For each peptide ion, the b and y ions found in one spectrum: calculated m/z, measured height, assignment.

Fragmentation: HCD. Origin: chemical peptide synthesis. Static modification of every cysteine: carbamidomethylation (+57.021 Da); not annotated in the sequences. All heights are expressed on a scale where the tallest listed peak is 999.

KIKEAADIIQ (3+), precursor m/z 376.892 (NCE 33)
147.0764 999 y1
242.1863 48 b2
260.1605 26 y2
285.6841 7 b5 2+
321.2027 20 b6 2+
370.2813 42 b3
378.7162 415 b7 2+
435.2582 62 b8 2+
491.8002 2 b9 2+
499.3239 27 b4
570.3610 53 b5
630.3457 4 y6
641.3981 79 b6
756.4250 416 b7
869.5091 184 b8

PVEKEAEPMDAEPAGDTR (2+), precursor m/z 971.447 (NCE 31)
175.1190 29 y1
197.1284 81 b2
276.1666 490 y2
326.1711 188 b3
454.2660 111 b4
583.3086 157 b5
616.3049 333 y6
654.3457 149 b6
745.3475 33 y7
783.3883 423 b7
808.8647 100 y15 2+
816.3846 288 y8
873.3860 70 y16 2+
931.4116 35 y9
1126.5085 42 b10
1159.5048 999 y11
1288.5474 166 y12
1326.5883 97 b12
1359.5845 247 y13
1488.6271 152 y14
1666.7264 23 b16

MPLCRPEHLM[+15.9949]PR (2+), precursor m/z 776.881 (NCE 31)
175.1190 243 y1
272.1717 536 y2
342.1846 312 b3
511.2390 253 b8 2+
567.7810 150 b9 2+
641.2987 556 b10 2+
658.3163 912 b5
669.3501 441 y5
755.3691 217 b6
884.4117 999 b7
895.4454 714 y7
1134.5547 407 b9

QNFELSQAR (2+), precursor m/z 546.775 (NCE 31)
175.1190 121 y1
231.1270 7 y4 2+
243.1088 160 b2
246.1561 111 y2
374.2146 158 y3
390.1772 48 b3
425.7245 8 y7 2+
461.2467 900 y4
519.2198 21 b4
574.3307 999 y5
703.3734 673 y6
850.4418 714 y7
964.4847 151 y8

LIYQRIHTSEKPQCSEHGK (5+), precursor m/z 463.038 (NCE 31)
147.1128 73 y1
204.1343 67 y2
227.1754 52 b2
341.1932 31 y3
463.2139 999 y12 3+
471.7085 60 y8 2+
535.7560 37 y9 2+
557.2678 57 y5
598.6285 22 y15 3+
641.3148 85 y16 3+
643.7933 50 y11 2+
694.3171 90 y12 2+
695.6692 88 y17 3+
717.2985 24 y6
942.4098 49 y8

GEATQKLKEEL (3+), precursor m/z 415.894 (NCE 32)
132.1019 578 y1
187.0713 999 b2
258.1085 82 b3
261.1445 64 y2
359.1561 24 b4
380.2342 51 y6 2+
390.1871 45 y3
444.2635 57 y7 2+
493.2693 33 b9 2+
494.7873 436 y8 2+
518.2820 494 y4
530.3058 708 y9 2+
557.7906 22 b10 2+
594.8271 36 y10 2+
631.3661 402 y5
759.4611 561 y6
887.5197 124 y7
988.5673 28 y8

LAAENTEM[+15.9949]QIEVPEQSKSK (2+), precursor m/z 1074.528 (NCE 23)
185.1284 9 b2
234.1448 23 y2
256.1656 16 b3
362.2398 19 y3
385.2082 17 b4
449.2718 71 y4
499.2511 14 b5
577.3304 37 y5
729.3414 37 b7
803.4258 999 y7
876.3768 29 b8
882.4276 116 y15 2+
902.4942 172 y8
946.9489 64 y16 2+
982.4675 120 y17 2+
1001.4753 18 b18 2+
1004.4354 66 b9
1017.9860 24 y18 2+
1031.5367 170 y9
1117.5194 106 b10
1144.6208 72 y10
1246.5620 119 b11
1272.6794 44 y11
1345.6304 299 b12
1419.7148 50 y12
1548.7574 44 y13
1571.7257 20 b14
1649.8051 35 y14
1914.9114 16 b17

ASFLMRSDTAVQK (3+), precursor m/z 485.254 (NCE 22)
147.1128 40 y1
159.0764 188 b2
275.1714 14 y2
306.1448 43 b3
397.2049 31 b7 2+
419.2289 26 b4
452.7460 52 y8 2+
518.2662 345 y9 2+
546.3246 27 y5
574.8082 528 y10 2+
648.3425 999 y11 2+
661.3515 21 y6
691.8585 406 y12 2+
748.3835 23 y7

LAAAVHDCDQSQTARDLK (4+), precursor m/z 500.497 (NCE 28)
147.1128 89 y1
185.1284 206 b2
256.1656 19 b3
260.1969 417 y2
327.2027 6 b4
352.2085 9 y6 2+
375.2238 6 y3
416.2378 10 y7 2+
459.7538 20 y8 2+
523.7831 64 y9 2+
525.2390 149 y13 3+
531.3250 9 y4
558.2618 136 y14 3+
581.2966 13 y10 2+
581.9408 175 y15 3+
602.3621 35 y5
605.6199 999 y16 3+
629.2989 793 y17 3+
661.3119 44 y11 2+
703.4097 78 y6
718.8254 153 y12 2+
787.3548 298 y13 2+
831.4683 27 y7
836.8890 60 y14 2+
870.3919 26 b16 2+
872.4076 37 y15 2+
918.5003 27 y8

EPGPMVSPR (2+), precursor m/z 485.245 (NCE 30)
175.1190 191 y1
227.1026 34 b2
272.1717 189 y2
343.6863 358 y6 2+
359.2037 999 y3
372.1971 76 y7 2+
420.7234 142 y8 2+
458.2722 734 y4
589.3126 406 y5
686.3654 118 y6
743.3868 564 y7

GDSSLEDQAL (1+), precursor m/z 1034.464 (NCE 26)
331.1976 125 y3
347.1198 60 b4
446.2245 98 y4
460.2038 149 b5
575.2672 144 y5
589.2464 360 b6
688.3512 92 y6
704.2733 332 b7
832.3319 556 b8
903.3690 999 b9

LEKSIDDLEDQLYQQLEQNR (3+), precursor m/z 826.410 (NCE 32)
175.1190 216 y1
243.1339 274 b2
289.1619 248 y2
371.2289 44 b3
417.2205 377 y3
458.2609 45 b4
522.2664 45 b9 2+
539.7675 59 y8 2+
546.2631 775 y4
579.7798 169 b10 2+
643.8091 159 b11 2+
659.3471 835 y5
660.3387 221 y10 2+
686.3719 200 b6
700.3512 38 b12 2+
787.4057 831 y6
801.3989 256 b7
914.4829 131 b8
915.4643 999 y7
1043.5255 209 b9
1078.5276 907 y8
1158.5525 194 b10
1191.6117 143 y9
1286.6111 219 b11
1399.6951 120 b12

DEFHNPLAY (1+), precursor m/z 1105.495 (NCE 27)
182.0812 1 y1
245.0768 9 b2
253.1183 4 y2
366.2024 4 y3
392.1452 6 b3
463.2551 61 y4
529.2042 376 b4
577.2980 59 y5
643.2471 999 b5
714.3569 64 y6
740.2998 71 b6
853.3839 155 b7
861.4254 32 y7
924.4210 212 b8
990.4680 8 y8